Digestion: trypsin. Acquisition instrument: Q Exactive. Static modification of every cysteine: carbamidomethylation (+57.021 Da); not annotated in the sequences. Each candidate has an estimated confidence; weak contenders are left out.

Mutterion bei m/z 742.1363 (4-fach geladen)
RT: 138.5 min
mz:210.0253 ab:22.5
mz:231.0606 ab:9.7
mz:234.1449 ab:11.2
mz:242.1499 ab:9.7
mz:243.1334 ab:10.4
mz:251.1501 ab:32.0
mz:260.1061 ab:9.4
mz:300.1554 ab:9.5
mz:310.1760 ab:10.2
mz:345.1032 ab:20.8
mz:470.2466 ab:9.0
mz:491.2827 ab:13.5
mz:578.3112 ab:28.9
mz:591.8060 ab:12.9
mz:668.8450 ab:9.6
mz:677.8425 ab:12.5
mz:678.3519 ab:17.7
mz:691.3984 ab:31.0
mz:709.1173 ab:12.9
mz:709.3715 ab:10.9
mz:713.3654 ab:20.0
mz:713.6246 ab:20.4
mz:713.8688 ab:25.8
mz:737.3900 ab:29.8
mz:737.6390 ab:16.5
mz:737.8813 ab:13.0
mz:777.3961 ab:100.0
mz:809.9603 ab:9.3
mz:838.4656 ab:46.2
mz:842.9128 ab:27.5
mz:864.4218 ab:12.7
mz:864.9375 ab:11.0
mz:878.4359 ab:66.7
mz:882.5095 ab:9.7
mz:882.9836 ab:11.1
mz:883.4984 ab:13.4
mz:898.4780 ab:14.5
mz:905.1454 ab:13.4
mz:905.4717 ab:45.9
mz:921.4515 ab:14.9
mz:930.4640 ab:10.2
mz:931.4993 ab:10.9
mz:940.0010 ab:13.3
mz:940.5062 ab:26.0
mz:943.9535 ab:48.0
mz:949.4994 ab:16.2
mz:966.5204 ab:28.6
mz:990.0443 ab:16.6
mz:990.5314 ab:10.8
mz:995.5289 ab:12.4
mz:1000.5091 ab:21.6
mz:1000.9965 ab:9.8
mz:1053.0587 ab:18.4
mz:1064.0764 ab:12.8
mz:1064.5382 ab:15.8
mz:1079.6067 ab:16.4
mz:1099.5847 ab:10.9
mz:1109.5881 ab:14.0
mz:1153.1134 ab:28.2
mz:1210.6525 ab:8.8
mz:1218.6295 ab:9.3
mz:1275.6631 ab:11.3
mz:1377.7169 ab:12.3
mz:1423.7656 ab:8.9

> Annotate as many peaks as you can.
{"234.1449": "y(2)", "242.1499": "internal LQ", "260.1061": "internal MQ", "491.2827": "y(5)", "578.3112": "y(6)", "591.8060": "b(10)^2", "668.8450": "b(12)-18^2", "677.8425": "b(12)^2", "691.3984": "y(7)", "713.3654": "b(13)^2", "713.8688": "b(13)^2 13C", "737.6390": "p-18^4", "737.8813": "p-17^4", "777.3961": "b(14)^2", "838.4656": "y(8)", "842.9128": "b(15)^2", "878.4359": "b(16)^2", "943.9535": "b(17)^2", "949.4994": "y(9)-17", "966.5204": "y(9)", "1000.5091": "b(18)^2", "1064.5382": "b(19)^2", "1079.6067": "y(10)", "1210.6525": "y(11)"}

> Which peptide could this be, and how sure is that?
LRPDRVAMQDATAQMAMLQFISSGLSK [0.90]

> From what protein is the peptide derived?
Aconitate hydratase, mitochondrial (ACO2, Q99798, Homo sapiens), residues 91 to 117.

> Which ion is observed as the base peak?
Ion b(14)^2 is the peak at m/z 777.3961: the first 14 residues (LRPDRVAMQDATAQ), charge 2+.

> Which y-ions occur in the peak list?
y2, y5, y6, y7, y8, y9, y10 and y11.

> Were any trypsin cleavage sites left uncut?
1 missed: after R5.